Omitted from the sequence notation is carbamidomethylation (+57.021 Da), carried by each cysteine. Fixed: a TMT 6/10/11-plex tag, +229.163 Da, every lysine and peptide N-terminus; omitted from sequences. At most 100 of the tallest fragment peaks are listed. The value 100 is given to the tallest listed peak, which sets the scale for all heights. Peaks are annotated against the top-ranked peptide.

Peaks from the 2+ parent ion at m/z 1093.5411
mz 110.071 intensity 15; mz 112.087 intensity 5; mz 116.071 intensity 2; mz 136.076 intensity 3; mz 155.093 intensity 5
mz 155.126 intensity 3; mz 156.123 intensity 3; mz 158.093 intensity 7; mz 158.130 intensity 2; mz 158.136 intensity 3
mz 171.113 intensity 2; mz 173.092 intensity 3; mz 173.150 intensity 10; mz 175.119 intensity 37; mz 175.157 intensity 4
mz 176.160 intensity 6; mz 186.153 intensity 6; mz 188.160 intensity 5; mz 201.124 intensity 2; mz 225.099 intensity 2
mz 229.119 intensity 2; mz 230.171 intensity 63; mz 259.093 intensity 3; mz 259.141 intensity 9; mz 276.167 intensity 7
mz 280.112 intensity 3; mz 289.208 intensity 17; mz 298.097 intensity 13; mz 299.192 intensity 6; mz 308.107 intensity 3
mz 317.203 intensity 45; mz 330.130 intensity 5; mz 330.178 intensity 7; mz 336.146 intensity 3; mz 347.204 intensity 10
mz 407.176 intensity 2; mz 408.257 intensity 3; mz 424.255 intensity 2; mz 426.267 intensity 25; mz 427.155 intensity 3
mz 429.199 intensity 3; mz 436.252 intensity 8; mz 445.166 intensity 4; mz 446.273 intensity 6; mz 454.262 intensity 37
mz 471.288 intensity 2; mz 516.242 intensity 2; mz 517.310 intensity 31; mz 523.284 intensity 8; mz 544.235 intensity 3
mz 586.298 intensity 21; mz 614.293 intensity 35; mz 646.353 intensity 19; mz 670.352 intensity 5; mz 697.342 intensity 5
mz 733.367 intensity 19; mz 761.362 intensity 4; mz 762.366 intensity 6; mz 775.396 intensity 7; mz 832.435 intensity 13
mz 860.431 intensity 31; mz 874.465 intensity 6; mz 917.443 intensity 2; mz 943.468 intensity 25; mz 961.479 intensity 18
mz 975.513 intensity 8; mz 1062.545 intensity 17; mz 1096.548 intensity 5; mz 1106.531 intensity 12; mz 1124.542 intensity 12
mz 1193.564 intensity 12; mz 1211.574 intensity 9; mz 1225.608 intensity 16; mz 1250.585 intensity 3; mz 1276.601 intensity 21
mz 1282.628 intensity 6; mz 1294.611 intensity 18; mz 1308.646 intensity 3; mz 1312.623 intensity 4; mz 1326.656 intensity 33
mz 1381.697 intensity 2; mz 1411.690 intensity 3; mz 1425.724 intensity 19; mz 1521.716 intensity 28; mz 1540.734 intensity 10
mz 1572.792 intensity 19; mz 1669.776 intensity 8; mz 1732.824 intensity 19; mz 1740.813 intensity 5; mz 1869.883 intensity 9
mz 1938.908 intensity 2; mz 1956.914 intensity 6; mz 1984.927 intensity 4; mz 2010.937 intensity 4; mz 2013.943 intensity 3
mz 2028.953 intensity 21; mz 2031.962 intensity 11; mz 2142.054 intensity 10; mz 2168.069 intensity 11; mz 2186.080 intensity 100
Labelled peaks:
175.119  y1
276.167  y2
347.204  y3
446.273  y4
517.310  y5
646.353  y6
775.396  y7
874.465  y8
975.513  y9
1062.545  y10
1225.608  y11
1326.656  y12
1425.724  y13
1572.792  y14
1732.824  y15
1869.883  y16
317.203  b1
454.262  b2
614.293  b3
761.362  b4
860.431  b5
961.479  b6
1124.542  b7
1211.574  b8
1312.623  b9
1411.690  b10
1540.734  b11
1669.776  b12
1740.813  b13
158.093  y1-17
259.141  y2-17
330.178  y3-17
1308.646  y12-18
436.252  b2-18
943.468  b6-18
1106.531  b7-18
1193.564  b8-18
1294.611  b9-18
697.342  b10-18^2+
289.208  a1
426.267  a2
586.298  a3
733.367  a4
832.435  a5
1096.548  a7
2186.080  parent
171.113  internal-AV
173.092  internal-AT
201.124  internal-VT
229.119  internal-VE
259.093  internal-EE
280.112  internal-CF-28
298.097  internal-HC
308.107  internal-CF
330.130  internal-EEA
407.176  internal-CFV
429.199  internal-VEEA
445.166  internal-HCF
544.235  internal-HCFV
110.071  imm H
112.087  imm R-17
136.076  imm Y
230.171  cleaved tag
Likeliest peptide: SHCFVTYSTVEEAVATR
How sure: 99%
Formula: C92[13C]4H149N24[15N]O31S | Theoretical neutral mass: 2185.0677 Da | Error: -0.0 ppm | Explained intensity: 80% | Backbone bonds with an ion: 16 of 16 | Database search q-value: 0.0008 | Taxon: Homo sapiens | Neutral mass: 2185.068 Da

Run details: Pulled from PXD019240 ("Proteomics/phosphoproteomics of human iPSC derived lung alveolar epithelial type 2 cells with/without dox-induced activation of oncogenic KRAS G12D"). Material from Homo sapiens was analysed. Cleavage enzyme: trypsin. The spectra were recorded on Q Exactive HF-X. The peak lists were processed by MaxQuant, which moves fragments of known charge to their 1+ m/z.